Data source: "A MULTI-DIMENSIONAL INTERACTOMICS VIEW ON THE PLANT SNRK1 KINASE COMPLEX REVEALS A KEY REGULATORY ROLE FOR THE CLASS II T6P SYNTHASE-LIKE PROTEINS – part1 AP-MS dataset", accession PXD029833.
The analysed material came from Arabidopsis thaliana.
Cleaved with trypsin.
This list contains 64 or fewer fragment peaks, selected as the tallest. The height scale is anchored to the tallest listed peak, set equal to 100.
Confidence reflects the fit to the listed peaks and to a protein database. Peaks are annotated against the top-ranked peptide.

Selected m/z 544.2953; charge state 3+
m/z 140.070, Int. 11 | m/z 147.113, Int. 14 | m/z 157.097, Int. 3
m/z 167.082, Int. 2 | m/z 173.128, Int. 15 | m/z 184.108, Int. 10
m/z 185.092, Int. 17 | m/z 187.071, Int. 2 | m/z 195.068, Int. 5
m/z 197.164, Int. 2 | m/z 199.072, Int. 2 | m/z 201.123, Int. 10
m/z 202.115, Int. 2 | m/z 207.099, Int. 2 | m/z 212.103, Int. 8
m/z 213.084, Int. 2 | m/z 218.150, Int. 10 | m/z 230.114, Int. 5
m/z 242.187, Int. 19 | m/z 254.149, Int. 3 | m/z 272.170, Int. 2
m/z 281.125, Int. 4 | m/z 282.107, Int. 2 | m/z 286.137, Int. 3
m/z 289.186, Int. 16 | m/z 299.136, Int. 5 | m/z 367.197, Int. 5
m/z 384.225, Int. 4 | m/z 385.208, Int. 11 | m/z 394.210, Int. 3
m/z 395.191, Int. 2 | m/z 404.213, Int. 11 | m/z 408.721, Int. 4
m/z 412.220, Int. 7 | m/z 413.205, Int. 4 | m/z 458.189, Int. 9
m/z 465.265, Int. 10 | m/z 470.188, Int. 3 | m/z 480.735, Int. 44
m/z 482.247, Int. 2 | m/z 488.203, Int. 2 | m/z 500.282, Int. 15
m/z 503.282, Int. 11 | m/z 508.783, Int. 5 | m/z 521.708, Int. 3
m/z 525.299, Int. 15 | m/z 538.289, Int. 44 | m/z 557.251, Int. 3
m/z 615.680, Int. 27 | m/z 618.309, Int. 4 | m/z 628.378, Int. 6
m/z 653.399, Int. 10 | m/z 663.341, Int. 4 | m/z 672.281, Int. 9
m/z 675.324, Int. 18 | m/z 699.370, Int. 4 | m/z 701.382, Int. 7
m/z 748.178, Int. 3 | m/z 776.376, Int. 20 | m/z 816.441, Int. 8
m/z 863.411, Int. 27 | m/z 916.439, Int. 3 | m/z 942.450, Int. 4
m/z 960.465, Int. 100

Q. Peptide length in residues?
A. Residue count: 16.

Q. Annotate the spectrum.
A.
m/z 147.113: y1 +K
m/z 218.150: y2 +A
m/z 289.186: y3 +A
m/z 404.213: y4 +D
m/z 503.282: y5 +V
m/z 618.309: y6 +D
m/z 675.324: y7 +G
m/z 776.376: y8 +T
m/z 863.411: y9 +S
m/z 960.465: y10 +P
m/z 480.735: y10 2+
m/z 701.382: y14 2+
m/z 230.114: b2 +QT
m/z 201.123: y2-NH3
m/z 942.450: y10-H2O
m/z 212.103: b2-H2O
m/z 213.084: b2-NH3
m/z 299.136: b3-H2O
m/z 412.220: b4-H2O
m/z 413.205: b4-NH3
m/z 525.299: b5-H2O
m/z 653.399: b6-H2O
m/z 538.289: parent-H2O 3+
m/z 157.097: internal PS-CO
m/z 167.082: internal PS-H2O
m/z 185.092: internal PS
m/z 187.071: internal DA
m/z 242.187: internal LK
m/z 458.189: internal PSTGD

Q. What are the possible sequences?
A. QTSILKPSTGDVDAAK
How sure: almost certain

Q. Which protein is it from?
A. Small acidic protein-like domain-containing protein (C24_LOCUS15931, A0A5S9XLF1), residues 308 to 323 (not unique: other genes encoding it, 1).

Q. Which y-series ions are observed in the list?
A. y1, y2, y3, y4, y5, y6, y7, y8, y9, y10 and y14.

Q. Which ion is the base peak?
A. You are looking at y10 at m/z 960.465, which corresponds to the last 10 residues (PSTGDVDAAK), charge 1+.